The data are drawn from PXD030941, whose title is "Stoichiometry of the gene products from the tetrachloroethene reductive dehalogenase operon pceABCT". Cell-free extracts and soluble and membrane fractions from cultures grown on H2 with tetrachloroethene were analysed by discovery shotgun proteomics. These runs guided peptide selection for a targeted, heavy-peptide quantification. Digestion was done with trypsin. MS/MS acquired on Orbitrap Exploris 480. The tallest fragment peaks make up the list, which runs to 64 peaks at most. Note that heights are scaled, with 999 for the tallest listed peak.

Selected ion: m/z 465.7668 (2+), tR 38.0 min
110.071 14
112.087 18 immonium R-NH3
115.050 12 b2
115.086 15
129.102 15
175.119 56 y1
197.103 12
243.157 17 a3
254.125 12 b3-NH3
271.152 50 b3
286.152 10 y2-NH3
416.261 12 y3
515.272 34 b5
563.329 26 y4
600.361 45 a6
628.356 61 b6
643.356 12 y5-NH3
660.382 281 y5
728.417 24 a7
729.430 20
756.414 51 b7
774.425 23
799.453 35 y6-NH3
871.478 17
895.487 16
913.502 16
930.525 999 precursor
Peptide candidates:
1) GGRPFIQR | 99%
Modifications: none
Elemental formula: C41H67N15O10
Share of listed intensity explained: 92%
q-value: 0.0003
Stretches of unproven order: none